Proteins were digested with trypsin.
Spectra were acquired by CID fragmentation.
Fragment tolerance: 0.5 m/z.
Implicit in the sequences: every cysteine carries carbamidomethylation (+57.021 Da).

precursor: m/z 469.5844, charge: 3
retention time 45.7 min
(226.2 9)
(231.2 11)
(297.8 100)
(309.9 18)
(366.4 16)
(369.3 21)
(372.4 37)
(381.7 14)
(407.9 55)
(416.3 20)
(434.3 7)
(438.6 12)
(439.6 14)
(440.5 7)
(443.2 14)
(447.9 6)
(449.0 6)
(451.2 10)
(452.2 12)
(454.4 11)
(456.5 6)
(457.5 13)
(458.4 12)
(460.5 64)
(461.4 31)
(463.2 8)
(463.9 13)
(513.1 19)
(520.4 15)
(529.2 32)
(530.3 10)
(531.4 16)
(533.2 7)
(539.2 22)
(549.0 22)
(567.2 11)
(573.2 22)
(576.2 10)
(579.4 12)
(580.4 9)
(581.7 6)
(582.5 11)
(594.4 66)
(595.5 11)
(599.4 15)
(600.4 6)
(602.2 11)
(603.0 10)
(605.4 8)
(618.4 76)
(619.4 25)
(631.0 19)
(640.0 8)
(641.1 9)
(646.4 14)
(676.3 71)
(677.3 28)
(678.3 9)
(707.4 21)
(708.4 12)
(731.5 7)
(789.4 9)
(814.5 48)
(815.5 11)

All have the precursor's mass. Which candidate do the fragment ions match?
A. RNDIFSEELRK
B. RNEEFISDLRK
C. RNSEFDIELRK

B
Counting the matched b and y ions gives 5 for A, 12 for B and 3 for C.

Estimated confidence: very high, 99%
Fragment annotation: y5 = 618.4; b5 = 676.3; a3 = 372.4; b4 = 529.2; b5 iso1 = 677.3; y5 iso1 = 619.4; y3 = 416.3; b10²⁺ = 631.0; y5²⁺ = 309.9; y6²⁺ = 366.4; y4 = 531.4; precursor-H2O³⁺ = 463.9; b4 iso1 = 530.3; b6 = 789.4; y6 = 731.5